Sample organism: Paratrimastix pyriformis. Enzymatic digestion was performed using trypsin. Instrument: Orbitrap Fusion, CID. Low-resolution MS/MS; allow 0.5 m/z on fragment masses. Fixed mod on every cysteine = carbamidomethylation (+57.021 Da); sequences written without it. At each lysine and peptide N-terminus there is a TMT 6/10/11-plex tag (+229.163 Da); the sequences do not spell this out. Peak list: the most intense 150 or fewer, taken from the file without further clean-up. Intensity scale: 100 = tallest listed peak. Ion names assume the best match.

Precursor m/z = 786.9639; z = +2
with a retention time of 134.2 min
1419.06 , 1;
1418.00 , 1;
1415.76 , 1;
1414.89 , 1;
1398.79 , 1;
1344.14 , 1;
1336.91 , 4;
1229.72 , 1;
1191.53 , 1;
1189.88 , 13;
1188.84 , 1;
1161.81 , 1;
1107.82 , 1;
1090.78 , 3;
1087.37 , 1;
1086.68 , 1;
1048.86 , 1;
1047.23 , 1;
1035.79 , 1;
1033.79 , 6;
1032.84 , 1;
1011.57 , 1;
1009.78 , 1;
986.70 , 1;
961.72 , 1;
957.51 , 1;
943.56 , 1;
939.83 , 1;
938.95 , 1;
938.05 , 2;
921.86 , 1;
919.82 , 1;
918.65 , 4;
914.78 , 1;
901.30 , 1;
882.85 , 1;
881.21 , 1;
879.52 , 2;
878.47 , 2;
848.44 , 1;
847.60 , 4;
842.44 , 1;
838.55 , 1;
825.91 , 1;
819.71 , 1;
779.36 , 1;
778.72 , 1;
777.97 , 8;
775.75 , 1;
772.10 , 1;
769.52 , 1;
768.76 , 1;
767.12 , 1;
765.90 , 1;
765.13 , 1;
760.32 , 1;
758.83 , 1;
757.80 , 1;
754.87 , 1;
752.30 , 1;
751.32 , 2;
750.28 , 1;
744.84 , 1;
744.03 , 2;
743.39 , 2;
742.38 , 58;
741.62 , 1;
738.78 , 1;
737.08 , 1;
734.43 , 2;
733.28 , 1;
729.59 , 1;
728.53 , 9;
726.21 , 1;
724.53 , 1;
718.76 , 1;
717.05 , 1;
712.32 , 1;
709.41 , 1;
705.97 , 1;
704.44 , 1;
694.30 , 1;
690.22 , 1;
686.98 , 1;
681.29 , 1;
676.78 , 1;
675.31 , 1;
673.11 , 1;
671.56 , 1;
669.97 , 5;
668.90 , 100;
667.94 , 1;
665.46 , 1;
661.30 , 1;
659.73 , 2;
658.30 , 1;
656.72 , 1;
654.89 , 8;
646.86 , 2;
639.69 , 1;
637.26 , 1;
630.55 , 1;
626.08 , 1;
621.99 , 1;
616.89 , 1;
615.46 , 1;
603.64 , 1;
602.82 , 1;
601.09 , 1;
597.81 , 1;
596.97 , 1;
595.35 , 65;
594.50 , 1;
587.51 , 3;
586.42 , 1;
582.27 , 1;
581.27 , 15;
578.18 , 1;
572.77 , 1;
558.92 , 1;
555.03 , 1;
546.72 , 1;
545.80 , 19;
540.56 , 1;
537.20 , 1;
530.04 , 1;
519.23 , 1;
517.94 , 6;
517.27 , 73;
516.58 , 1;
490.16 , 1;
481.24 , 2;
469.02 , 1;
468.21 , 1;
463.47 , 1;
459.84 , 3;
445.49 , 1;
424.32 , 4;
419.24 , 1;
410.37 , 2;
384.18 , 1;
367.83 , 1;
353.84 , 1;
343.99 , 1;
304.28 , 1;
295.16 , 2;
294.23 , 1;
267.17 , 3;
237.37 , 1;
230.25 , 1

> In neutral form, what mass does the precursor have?
1571.913 Da; that is (m/z − 1.00728) times 2.

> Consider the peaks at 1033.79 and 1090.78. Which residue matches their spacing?
The step is 56.99; glycine (G) has residue mass 57.02 and matches it.

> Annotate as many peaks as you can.
587.51 -> b1 +K | 734.43 -> b2 +F | 847.60 -> b3 +I | 918.65 -> b4 +A | 1033.79 -> b5 +D | 517.27 -> b5²⁺ | 1090.78 -> b6 +G | 545.80 -> b6²⁺ | 1189.88 -> b7 +V | 595.35 -> b7²⁺ | 1336.91 -> b8 +F | 668.90 -> b8²⁺ | 742.38 -> b9²⁺ +F | 777.97 -> precursor-H2O²⁺ | 848.44 -> b3 isotope | 919.82 -> b4 isotope

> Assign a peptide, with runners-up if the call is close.
KFIADGVFFA
Estimated probability: 99%
Also possible: n/a